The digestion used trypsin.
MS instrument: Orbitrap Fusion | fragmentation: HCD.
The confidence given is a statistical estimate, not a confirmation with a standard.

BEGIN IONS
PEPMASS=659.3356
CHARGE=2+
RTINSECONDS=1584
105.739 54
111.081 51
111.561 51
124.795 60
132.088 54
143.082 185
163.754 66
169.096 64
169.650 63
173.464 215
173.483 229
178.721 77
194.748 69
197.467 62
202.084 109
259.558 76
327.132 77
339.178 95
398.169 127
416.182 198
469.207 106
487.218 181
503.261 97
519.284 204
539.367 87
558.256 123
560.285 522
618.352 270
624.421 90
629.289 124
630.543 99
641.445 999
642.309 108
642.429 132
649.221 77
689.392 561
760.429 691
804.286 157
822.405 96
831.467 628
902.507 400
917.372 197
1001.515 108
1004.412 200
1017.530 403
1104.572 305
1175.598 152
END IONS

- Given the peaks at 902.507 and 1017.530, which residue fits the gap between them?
  A gap of 115.023 fits aspartate (D), residue mass 115.027.

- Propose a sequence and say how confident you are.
  AAASDAAAAVATEAK
Match probability: 99%

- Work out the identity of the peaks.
  y5 519.284; y6 618.352; y7 689.392; y8 760.429; y9 831.467; y10 902.507; y11 1017.530; y12 1104.572; y13 1175.598; b2 143.082; b5 416.182; b6 487.218; b7 558.256; b8 629.289; b5-H2O 398.169; b6-H2O 469.207

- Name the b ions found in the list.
  b2, b5, b6, b7 and b8.